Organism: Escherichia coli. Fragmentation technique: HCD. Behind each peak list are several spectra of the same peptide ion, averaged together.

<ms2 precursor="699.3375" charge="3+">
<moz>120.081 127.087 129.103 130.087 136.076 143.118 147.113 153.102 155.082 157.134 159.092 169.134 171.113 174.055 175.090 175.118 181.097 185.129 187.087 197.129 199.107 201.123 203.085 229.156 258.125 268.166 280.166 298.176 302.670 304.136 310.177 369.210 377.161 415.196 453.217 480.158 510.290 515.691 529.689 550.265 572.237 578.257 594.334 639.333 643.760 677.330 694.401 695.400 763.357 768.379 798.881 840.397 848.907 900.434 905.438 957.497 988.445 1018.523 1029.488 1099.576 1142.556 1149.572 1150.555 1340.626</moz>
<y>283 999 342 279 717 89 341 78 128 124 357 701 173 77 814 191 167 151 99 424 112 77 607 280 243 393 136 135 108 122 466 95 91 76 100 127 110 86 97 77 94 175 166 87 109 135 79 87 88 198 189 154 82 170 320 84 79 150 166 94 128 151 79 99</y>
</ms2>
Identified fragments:
147.113	y1 +K
310.177	y2 +Y
510.290	y4 +TV
639.333	y5 +E
768.379	y6 +E
905.438	y7 +H
1018.523	y8 +L
1149.572	y9 +M
763.357	y11²⁺ +WW(kyn)
798.881	y12²⁺ +A
203.085	b2 +AM
304.136	b3 +T
129.103	y1-H2O
130.087	y1-NH3
175.090	a2
268.166	int(PVA)
280.166	int(TPV-H2O)
298.176	int(TPV)
369.210	int(TPVA)
136.076	immonium Y
159.092	immonium W
ID: AMTPVAWW(kyn)MLHEETVYK [0.50] / AMTPVAW(kyn)WMLHEETVYK [0.50]
Source protein: Acid stress chaperone HdeB (hdeB, P0AET2)